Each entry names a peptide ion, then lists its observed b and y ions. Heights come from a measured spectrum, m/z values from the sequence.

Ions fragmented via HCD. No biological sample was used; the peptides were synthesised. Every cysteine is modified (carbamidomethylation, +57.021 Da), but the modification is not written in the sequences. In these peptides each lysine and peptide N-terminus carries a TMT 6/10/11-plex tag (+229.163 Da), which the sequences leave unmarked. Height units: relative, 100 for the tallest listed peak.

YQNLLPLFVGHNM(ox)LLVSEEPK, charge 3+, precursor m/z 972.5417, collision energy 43
- 376.276; 17 [y1]
- 393.234; 16 [b1]
- 473.328; 100 [y2]
- 521.292; 19 [b2]
- 602.371; 9 [y3]
- 635.335; 55 [b3]
- 731.414; 8 [y4]
- 748.419; 70 [b4]
- 756.432; 2 [b11 2+]
- 813.454; 8 [b12 2+]
- 818.446; 23 [y5]
- 861.503; 79 [b5]
- 886.971; 2 [b13 2+]
- 917.514; 11 [y6]
- 958.556; 4 [b6]
- 1030.598; 5 [y7]
- 1071.640; 13 [b7]
- 1143.682; 3 [y8]
- 1218.708; 8 [b8]
- 1317.777; 4 [b9]
- 1374.798; 5 [b10]

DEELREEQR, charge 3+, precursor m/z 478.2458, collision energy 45
- 175.119; 100 [y1]
- 303.178; 25 [y2]
- 345.197; 18 [b1]
- 415.728; 8 [y6 2+]
- 432.220; 8 [y3]
- 436.737; 8 [b5 2+]
- 474.240; 25 [b2]
- 480.249; 6 [y7 2+]
- 544.770; 4 [y8 2+]
- 561.263; 16 [y4]
- 603.282; 25 [b3]
- 716.366; 5 [b4]

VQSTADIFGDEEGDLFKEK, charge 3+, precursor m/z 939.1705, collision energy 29
- 329.239; 45 [b1]
- 376.276; 55 [y1]
- 431.792; 6 [y3 2+]
- 457.297; 26 [b2]
- 505.318; 33 [y2]
- 544.329; 12 [b3]
- 561.868; 100 [y5 2+]
- 619.381; 6 [y6 2+]
- 645.377; 17 [b4]
- 647.892; 44 [y7 2+]
- 712.414; 25 [y8 2+]
- 716.414; 13 [b5]
- 776.935; 61 [y9 2+]
- 831.441; 81 [b6]
- 862.576; 16 [y3]
- 862.959; 22 [y11 2+]
- 936.493; 26 [y12 2+]
- 944.525; 37 [b7]
- 993.035; 51 [y13 2+]
- 1009.645; 13 [y4]
- 1050.549; 10 [y14 2+]
- 1086.067; 12 [y15 2+]
- 1091.593; 19 [b8]
- 1122.729; 13 [y5]
- 1136.591; 8 [y16 2+]
- 1148.615; 8 [b9]
- 1156.097; 10 [b17 2+]
- 1180.107; 17 [y17 2+]
- 1220.618; 22 [b18 2+]
- 1237.756; 6 [y6]
- 1244.136; 15 [y18 2+]
- 1263.642; 45 [b10]
- 1392.684; 8 [b11]
- 1521.727; 17 [b12]
- 1552.862; 6 [y9]
- 1693.775; 21 [b14]
- 1724.911; 12 [y11]

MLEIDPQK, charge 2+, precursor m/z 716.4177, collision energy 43
- 361.211; 87 [b1]
- 376.276; 63 [y1]
- 474.295; 37 [b2]
- 504.334; 14 [y2]
- 601.387; 100 [y3]
- 603.337; 61 [b3]
- 716.414; 16 [y4]
- 829.498; 1 [y5]
- 831.448; 33 [b5]
- 958.541; 1 [y6]

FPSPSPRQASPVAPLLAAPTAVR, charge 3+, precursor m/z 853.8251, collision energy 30
- 175.119; 8 [y1]
- 377.239; 40 [b1]
- 474.291; 1 [b2]
- 499.785; 5 [b7 2+]
- 504.814; 6 [y10 2+]
- 540.332; 1 [y11 2+]
- 543.325; 6 [y5]
- 561.323; 3 [b3]
- 599.333; 2 [b9 2+]
- 614.362; 4 [y6]
- 638.393; 1 [y13 2+]
- 642.849; 7 [b10 2+]
- 685.399; 8 [y7]
- 740.909; 8 [b12 2+]
- 745.408; 6 [b5]
- 776.428; 25 [b13 2+]
- 798.483; 5 [y8]
- 824.954; 2 [b14 2+]
- 842.461; 2 [b6]
- 881.496; 10 [b15 2+]
- 908.034; 1 [y18 2+]
- 911.567; 2 [y9]
- 938.038; 7 [b16 2+]
- 973.557; 11 [b17 2+]
- 1000.076; 6 [y20 2+]
- 1008.620; 23 [y10]
- 1009.075; 16 [b18 2+]
- 1043.592; 3 [y21 2+]
- 1079.657; 6 [y11]
- 1092.118; 100 [y22 2+]
- 1108.125; 2 [b20 2+]
- 1143.644; 3 [b21 2+]
- 1178.726; 2 [y12]
- 1193.178; 5 [b22 2+]
- 1275.778; 7 [y13]
- 1284.690; 2 [b10]
- 1362.810; 4 [y14]
- 1433.848; 2 [y15]
- 1551.848; 6 [b13]
- 1561.906; 2 [y16]

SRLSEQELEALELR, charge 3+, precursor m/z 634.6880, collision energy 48
- 175.119; 100 [y1]
- 237.155; 18 [b2 2+]
- 288.203; 94 [y2]
- 293.697; 3 [b3 2+]
- 317.202; 9 [b1]
- 337.213; 5 [b4 2+]
- 401.735; 27 [b5 2+]
- 417.246; 9 [y3]
- 465.764; 27 [b6 2+]
- 473.303; 5 [b2]
- 530.285; 84 [b7 2+]
- 586.827; 26 [b8 2+]
- 601.367; 26 [y5]
- 651.349; 44 [b9 2+]
- 673.419; 2 [b4]
- 686.867; 8 [b10 2+]
- 730.409; 17 [y6]
- 802.462; 11 [b5]
- 843.493; 9 [y7]
- 930.521; 4 [b6]
- 972.536; 4 [y8]
- 1059.563; 11 [b7]
- 1100.595; 1 [y9]
- 1229.637; 1 [y10]
- 1301.690; 4 [b9]
- 1316.669; 2 [y11]
- 1429.753; 1 [y12]

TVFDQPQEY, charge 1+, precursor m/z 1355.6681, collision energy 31
- 331.218; 12 [b1]
- 430.286; 17 [b2]
- 536.235; 7 [y4]
- 577.355; 11 [b3]
- 692.382; 100 [b4]
- 820.440; 49 [b5]
- 917.493; 4 [b6]
- 1045.552; 7 [b7]
- 1174.594; 7 [b8]

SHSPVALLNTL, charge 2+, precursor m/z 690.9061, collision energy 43
- 132.102; 4 [y1]
- 233.150; 10 [y2]
- 317.202; 11 [b1]
- 369.211; 100 [b5 2+]
- 404.729; 86 [b6 2+]
- 454.261; 25 [b2]
- 461.271; 7 [b7 2+]
- 541.293; 58 [b3]
- 638.346; 2 [b4]
- 737.414; 14 [b5]
- 808.451; 24 [b6]
- 921.536; 7 [b7]

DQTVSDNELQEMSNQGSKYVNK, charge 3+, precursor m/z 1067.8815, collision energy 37
- 345.197; 100 [b1]
- 376.276; 68 [y1]
- 473.256; 46 [b2]
- 490.319; 72 [y2]
- 555.358; 9 [y5 2+]
- 574.303; 89 [b3]
- 589.387; 44 [y3]
- 598.874; 19 [y6 2+]
- 627.385; 39 [y7 2+]
- 673.372; 95 [b4]
- 691.414; 21 [y8 2+]
- 748.435; 21 [y9 2+]
- 752.450; 46 [y4]
- 760.404; 33 [b5]
- 791.951; 32 [y10 2+]
- 857.472; 35 [y11 2+]
- 875.431; 89 [b6]
- 921.993; 18 [y12 2+]
- 986.022; 11 [y13 2+]
- 989.474; 23 [b7]
- 1042.564; 16 [y14 2+]
- 1107.085; 5 [y15 2+]
- 1109.708; 7 [y5]
- 1118.516; 56 [b8]
- 1164.107; 12 [y16 2+]
- 1196.740; 5 [y6]
- 1221.620; 4 [y17 2+]
- 1225.597; 9 [b18 2+]
- 1231.600; 28 [b9]
- 1253.762; 19 [y7]
- 1265.136; 7 [y18 2+]
- 1307.129; 5 [b19 2+]
- 1356.663; 4 [b20 2+]
- 1359.659; 12 [b10]
- 1488.702; 7 [b11]
- 1582.895; 4 [y10]

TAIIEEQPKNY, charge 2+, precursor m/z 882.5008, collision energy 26
- 331.218; 24 [b1]
- 402.255; 32 [b2]
- 515.339; 64 [b3]
- 628.423; 40 [b4]
- 734.942; 36 [b9 2+]
- 750.435; 100 [y4]
- 757.466; 32 [b5]
- 791.964; 44 [b10 2+]
- 878.493; 32 [y5]
- 886.508; 44 [b6]
- 1007.536; 28 [y6]
- 1014.567; 60 [b7]
- 1136.578; 40 [y7]
- 1249.663; 44 [y8]
- 1362.747; 20 [y9]
- 1433.784; 16 [y10]

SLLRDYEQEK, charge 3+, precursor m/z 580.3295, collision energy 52
- 253.163; 19 [y2 2+]
- 317.202; 80 [b1]
- 350.239; 8 [b4 2+]
- 376.276; 44 [y1]
- 407.753; 15 [b5 2+]
- 430.286; 100 [b2]
- 505.318; 21 [y2]
- 543.370; 41 [b3]
- 553.806; 5 [b7 2+]
- 633.377; 8 [y3]
- 762.419; 6 [y4]
- 814.498; 3 [b5]
- 925.483; 3 [y5]